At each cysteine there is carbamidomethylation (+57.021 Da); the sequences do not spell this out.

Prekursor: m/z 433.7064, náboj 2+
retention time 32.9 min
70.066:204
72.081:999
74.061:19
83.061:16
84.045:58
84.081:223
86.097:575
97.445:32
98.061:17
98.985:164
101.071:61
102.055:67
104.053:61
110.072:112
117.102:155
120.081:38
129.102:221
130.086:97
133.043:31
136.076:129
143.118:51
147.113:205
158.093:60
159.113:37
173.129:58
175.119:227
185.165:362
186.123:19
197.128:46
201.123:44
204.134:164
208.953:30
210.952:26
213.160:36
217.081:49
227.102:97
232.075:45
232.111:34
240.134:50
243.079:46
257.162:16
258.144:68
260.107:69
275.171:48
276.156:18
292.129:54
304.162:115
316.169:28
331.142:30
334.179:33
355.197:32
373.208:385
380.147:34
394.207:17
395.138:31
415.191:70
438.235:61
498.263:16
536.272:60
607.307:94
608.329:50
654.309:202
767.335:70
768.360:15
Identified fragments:
- 72.081: imm V
- 373.208: y3
- 84.081: imm K-NH3
- 129.102: y1-H2O
- 147.113: y1
- 70.066: imm P
- 136.076: imm Y
- 304.162: y5++
- 130.086: y1-NH3
- 607.307: y5
- 767.335: y6
- 260.107: b2
- 258.144: y2-H2O
- 102.055: imm E
- 536.272: y4
- 84.045: imm E-H2O
- 232.111: a2
- 355.197: y3-H2O
- 133.043: imm C(cam)
- 395.138: int(CAY)
- 331.142: b3
- 276.156: y2
Proposed sequence: VCAYPEK
Chance of being right: 99%
Formula: C38H59N9O12S; Precursor error: -2.5 ppm; Matched intensity: 49%; Bonds covered: 6 of 6; Neutral mass: 865.398 Da; Order taken from the database: none

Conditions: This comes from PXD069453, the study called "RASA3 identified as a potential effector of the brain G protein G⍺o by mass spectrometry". Taxonomy: Mus musculus. Sample conditions: material: whole brain lysate immunoprecipitate; treatment: anti-Gαo IP, GTPγS; dose: 100 µM nucleotide; extract: gel plug in-gel tryptic digest. Proteins were cut into peptides with trypsin. Data were collected with HCD fragmentation on Q Exactive Plus.